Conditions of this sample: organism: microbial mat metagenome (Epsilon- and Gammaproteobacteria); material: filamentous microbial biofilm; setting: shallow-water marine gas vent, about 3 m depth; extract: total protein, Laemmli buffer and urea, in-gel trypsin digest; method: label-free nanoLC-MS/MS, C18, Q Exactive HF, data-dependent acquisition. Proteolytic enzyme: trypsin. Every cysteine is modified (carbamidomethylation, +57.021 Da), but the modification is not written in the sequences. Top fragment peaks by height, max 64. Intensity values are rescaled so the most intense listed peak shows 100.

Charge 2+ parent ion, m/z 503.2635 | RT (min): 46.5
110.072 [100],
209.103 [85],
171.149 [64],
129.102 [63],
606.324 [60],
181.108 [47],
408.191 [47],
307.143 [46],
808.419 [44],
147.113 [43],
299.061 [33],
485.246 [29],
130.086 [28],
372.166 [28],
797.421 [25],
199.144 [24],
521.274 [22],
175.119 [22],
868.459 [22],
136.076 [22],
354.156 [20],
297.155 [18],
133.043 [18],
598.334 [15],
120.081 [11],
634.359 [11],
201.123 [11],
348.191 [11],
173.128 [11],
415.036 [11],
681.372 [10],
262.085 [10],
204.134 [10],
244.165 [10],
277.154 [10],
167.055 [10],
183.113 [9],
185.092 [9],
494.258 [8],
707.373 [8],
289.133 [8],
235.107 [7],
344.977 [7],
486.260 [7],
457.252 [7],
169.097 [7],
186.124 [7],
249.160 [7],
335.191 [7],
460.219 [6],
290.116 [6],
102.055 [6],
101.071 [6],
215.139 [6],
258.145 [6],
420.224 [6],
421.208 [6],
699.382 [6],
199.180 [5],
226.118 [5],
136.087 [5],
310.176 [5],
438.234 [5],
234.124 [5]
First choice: HAYIITCK, probability 99%
Calculated monoisotopic mass: 1004.5113 Da
Precursor mass error: +1.1 ppm
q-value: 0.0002
Measured neutral mass: 1004.512 Da
Residues whose order the peaks leave open: none
Annotated peaks: imm(H) (110.072), b2 (209.103), y1-H2O (129.102), a2 (181.108), y3 (408.191), y2 (307.143), y1 (147.113), b4 (485.246), y1-NH3 (130.086), b3 (372.166), y6 (797.421), y4 (521.274), y7 (868.459), imm(Y) (136.076), b3-H2O (354.156), imm(C(cam)) (133.043), b5 (598.334), y5 (634.359), int AYI (348.191), b6-H2O (681.372), int TC (262.085), int YI (277.154), parent-H2O++ (494.258), y2-H2O (289.133), int AY (235.107), a4 (457.252), int YI-CO (249.160), y2-NH3 (290.116), int IT (215.139), b7-H2O++ (421.208), b6 (699.382), b4-H2O++ (234.124)